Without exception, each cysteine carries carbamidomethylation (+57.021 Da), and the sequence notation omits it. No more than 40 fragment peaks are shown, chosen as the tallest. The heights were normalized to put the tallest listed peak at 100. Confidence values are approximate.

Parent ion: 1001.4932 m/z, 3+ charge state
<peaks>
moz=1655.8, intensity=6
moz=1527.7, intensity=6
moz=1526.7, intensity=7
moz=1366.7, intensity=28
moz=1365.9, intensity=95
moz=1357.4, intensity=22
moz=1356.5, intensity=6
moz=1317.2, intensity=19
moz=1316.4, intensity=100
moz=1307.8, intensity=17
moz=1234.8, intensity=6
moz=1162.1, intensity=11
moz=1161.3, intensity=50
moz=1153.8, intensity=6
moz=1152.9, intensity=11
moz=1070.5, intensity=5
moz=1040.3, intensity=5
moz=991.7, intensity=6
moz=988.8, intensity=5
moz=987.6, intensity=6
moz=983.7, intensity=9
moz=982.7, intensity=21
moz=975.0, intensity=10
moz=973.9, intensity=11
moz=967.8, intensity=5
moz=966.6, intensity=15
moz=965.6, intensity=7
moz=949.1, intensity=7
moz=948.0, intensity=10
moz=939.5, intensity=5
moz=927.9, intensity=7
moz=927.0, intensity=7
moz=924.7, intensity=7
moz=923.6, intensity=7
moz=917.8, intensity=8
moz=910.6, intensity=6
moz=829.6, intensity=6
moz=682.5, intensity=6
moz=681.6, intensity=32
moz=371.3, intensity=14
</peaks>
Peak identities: 371.3 is y3 | 681.6 is y6 | 923.6 is y8 | 1070.5 is y9 | 1526.7 is b14 | 1655.8 is b15 | 966.6 is b17++ | 1040.3 is b18++ | 1161.3 is b20++ | 1316.4 is b23++ | 1365.9 is b24++ | 682.5 is y6 isotope | 1527.7 is b14 isotope
Candidates:
* AVYLGELSHDQDVVEYIM[Oxidation]NQPNVVPR via the M+1 peak, 0.80
* AVYLGELSHDQ[Deamidated]DVVEYIM[Oxidation]NQPNVVPR, 0.05
Protein's organism: Mus musculus; Observed mass: 3001.458 Da (M+1 peak)

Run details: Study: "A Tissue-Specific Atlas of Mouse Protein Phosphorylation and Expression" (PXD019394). The sample derives from Mus musculus. Sample conditions: run type: fraction series; material: brain; extract: whole proteome, in-gel tryptic digest; fraction: 3. The enzyme used for digestion was trypsin. Instrument and fragmentation method: LTQ Orbitrap, CID. Fragment m/z values are accurate only to about 0.5.